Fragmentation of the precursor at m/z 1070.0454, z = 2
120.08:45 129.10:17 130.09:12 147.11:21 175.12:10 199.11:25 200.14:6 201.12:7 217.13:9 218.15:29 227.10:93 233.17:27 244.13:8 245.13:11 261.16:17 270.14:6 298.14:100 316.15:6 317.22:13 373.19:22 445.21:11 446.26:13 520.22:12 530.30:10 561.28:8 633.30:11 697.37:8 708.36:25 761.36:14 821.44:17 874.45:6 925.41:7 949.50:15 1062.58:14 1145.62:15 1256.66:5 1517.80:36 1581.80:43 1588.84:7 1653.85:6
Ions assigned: 147.11 (y1 +K) | 218.15 (y2 +A) | 317.22 (y3 +V) | 446.26 (y4 +E) | 561.28 (y5 +D) | 708.36 (y6 +F) | 821.44 (y7 +I) | 949.50 (y8 +Q) | 1062.58 (y9 +L) | 1581.80 (y13) | 261.16 (b2 +FL) | 129.10 (y1-H2O) | 130.09 (y1-NH3) | 200.14 (y2-H2O) | 201.12 (y2-NH3) | 1145.62 (y10-CH4SO) | 1517.80 (y13-CH4SO) | 1588.84 (y14-CH4SO) | 233.17 (a2) | 298.14 (int. PEA) | 373.19 (int. PFQ) | 445.21 (int. EAPF) | 520.22 (int. PFQM(ox)) | 633.30 (int. PFQM(ox)L) | 761.36 (int. PFQM(ox)LQ) | 120.08 (imm F)
Top candidate: FLPEAPFQM(ox)LQIFDEVAK - strong
Theoretical neutral mass: 2138.0758 Da | Explained intensity: 73% | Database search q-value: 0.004 | Precursor neutral mass: 2138.076 Da | Termini: one end was not made by the enzyme | Residues the ladder does not order: F1-L2, P3-A5, P6-M9

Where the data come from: The study's record names Spodoptera frugiperda and Trichoplusia ni. Sample conditions: strain: Sf21; material: cells; extract: tryptic peptides, high pH reversed-phase prefractionated; method: MaxQuant Andromeda peak list, HCD FTMS. Cleavage enzyme: trypsin. Fragment peaks have been charge-reduced to 1+ wherever their charge could be determined.